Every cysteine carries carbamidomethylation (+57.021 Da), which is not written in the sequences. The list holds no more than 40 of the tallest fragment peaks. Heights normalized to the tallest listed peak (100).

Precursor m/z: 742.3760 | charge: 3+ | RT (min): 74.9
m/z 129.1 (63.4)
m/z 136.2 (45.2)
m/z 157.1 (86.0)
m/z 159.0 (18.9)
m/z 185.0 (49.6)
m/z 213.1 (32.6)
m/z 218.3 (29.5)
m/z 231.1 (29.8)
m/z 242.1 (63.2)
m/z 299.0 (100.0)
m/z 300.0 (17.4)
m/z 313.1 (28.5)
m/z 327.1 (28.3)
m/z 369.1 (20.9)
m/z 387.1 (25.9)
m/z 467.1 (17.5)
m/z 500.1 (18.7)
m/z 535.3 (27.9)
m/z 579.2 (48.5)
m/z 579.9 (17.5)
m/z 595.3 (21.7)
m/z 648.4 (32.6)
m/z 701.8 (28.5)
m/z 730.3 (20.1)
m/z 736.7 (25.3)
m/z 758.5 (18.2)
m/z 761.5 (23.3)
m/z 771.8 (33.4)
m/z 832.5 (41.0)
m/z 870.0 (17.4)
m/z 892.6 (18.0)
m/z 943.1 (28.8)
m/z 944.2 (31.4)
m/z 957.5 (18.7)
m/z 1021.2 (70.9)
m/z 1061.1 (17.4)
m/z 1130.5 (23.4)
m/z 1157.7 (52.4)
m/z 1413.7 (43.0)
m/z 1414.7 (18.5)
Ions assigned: 157.1 a2; 1021.2 y18++; 129.1 y1-H2O; 242.1 b3; 185.0 b2; 136.2 Y immonium; 1413.7 y12; 771.8 y13++; 944.2 y7; 218.3 y2; 943.1 y16++; 313.1 a4; 736.7 p-H2O+++; 1130.5 y9; 595.3 y5; 159.0 W immonium; 1414.7 y12 iso1; 758.5 y6; 892.6 y15++ or b9-NH3
Best candidate: ALGVTEIKPVSGEWYDFDAK (99%)
Modified residues: none; Formula: C103H153N23O32; Monoisotopic mass: 2224.1052 Da; Mass error: +0.4 ppm; Share of listed intensity explained: 53%; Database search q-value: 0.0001; Species: Methylorubrum extorquens; Order taken from the database: A1-L2, T5-I7, P9-S11, G12-E13, D16-D18, A19-K20

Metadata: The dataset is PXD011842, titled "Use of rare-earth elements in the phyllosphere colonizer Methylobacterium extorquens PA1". The sample derives from Methylorubrum extorquens PA1. Sample details: strain: PA1; material: bacterial cells; setting: in planta (Arabidopsis thaliana phyllosphere). The protease here was trypsin. Spectra were recorded on Orbitrap Fusion using HCD fragmentation. The fragment scans are low resolution (about ±0.5 m/z).